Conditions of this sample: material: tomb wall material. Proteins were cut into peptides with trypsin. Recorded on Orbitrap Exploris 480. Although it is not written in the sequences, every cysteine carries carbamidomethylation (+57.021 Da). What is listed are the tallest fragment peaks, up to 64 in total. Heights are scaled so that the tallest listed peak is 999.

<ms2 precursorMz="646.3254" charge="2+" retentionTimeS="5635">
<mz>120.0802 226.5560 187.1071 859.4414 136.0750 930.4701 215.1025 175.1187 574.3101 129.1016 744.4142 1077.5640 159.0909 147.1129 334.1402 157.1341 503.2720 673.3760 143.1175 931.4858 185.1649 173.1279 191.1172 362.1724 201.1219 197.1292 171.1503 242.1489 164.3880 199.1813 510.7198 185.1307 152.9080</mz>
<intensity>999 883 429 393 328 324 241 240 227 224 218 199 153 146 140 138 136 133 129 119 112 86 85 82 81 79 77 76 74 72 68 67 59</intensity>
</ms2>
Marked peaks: 175.1187 = y1 +R; 503.2720 = y4 +WAA; 574.3101 = y5 +A; 673.3760 = y6 +V; 744.4142 = y7 +A; 859.4414 = y8 +D; 930.4701 = y9 +A; 215.1025 = b2 +DV; 362.1724 = b3 +F; 187.1071 = a2; 242.1489 = internal AVA; 334.1402 = internal FAD; 120.0802 = F immonium; 159.0909 = W immonium
Likeliest peptide: DVFADAVAWAAR [almost certain]
Formula: C59H86N16O17; Error: +0.4 ppm; Explained intensity: 56%; Backbone bonds with an ion: 8 of 11; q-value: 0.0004